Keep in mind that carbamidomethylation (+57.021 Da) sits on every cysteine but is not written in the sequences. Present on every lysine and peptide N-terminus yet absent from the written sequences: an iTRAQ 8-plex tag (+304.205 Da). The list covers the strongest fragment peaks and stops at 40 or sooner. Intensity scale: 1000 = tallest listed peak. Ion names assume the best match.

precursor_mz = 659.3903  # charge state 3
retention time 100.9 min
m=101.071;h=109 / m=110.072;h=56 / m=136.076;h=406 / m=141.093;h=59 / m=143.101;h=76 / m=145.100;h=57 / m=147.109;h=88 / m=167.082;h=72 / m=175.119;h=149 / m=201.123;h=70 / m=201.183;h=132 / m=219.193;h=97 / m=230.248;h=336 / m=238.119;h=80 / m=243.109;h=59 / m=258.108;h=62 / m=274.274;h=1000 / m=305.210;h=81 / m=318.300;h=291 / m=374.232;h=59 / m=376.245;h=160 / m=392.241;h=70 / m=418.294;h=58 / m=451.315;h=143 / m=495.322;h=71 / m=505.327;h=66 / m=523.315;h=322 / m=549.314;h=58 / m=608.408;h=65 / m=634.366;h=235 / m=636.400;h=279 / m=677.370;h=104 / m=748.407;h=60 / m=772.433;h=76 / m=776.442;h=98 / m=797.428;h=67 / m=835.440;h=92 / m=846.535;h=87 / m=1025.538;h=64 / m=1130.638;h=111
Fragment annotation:
* 101.07 = Q immonium
* 175.12 = y1
* 305.21 = tag ion
* 376.25 = b1
* 495.32 = a2
* 523.32 = b2
* 549.31 = y5
* 608.41 = a3
* 636.40 = b3
* 677.37 = y6
* 776.44 = y7
* 846.54 = b5
* 1130.64 = y11
Candidate: AFIPLPSAVVQAVFGR
Posterior probability: 0.99
PTMs: only the fixed ones
Molecular formula: C87[13C]7H150N23[15N]O22
Calculated mass: 1975.1562 Da
Error: -3.6 ppm
Share of listed intensity explained: 30%
Bond coverage: 8 of 15
From protein: Epimerase family protein SDR39U1 (SDR39U1, Q9NRG7)
Location: 240-255
Organism: Homo sapiens

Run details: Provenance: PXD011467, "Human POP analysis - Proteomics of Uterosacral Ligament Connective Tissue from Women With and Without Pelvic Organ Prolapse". The sample was prepared from Homo sapiens. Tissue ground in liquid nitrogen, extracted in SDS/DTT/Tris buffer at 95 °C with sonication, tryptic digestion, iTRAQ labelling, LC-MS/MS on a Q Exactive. The sample: material: uterosacral ligament connective tissue. The peptides come from proteins digested with trypsin. Measurements were performed with Q Exactive as the instrument.